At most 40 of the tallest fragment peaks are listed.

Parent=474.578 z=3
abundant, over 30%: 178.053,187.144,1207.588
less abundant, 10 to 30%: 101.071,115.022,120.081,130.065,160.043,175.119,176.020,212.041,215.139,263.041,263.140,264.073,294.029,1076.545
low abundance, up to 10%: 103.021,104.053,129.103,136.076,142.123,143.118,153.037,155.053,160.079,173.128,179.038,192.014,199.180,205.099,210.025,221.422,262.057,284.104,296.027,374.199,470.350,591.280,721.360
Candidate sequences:
1. TIMTLDRPGFDR - fairly confident, 90%
Mods: none | Elemental formula: C61H100N18O19S | Calculated monoisotopic mass: 1420.7133 Da | Share of listed intensity explained: 42% | Backbone bonds with an ion: 5 of 11 | Neutral mass: 1420.712 Da | Order not shown by the fragments: T1-I2, T4-D6, P8-D11
Fragment annotation: imm M 104.05 | imm F 120.08 | y1 175.12 | a2 187.14 | GF internal 205.10 | b2 215.14 | y6(2+) 374.20 | y5 591.28 | y9 1076.55 | y10 1207.59

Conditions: The enzyme used for digestion was trypsin. Measured on Orbitrap Fusion. Where isotope peaks gave a fragment's charge, it was converted to its singly charged m/z.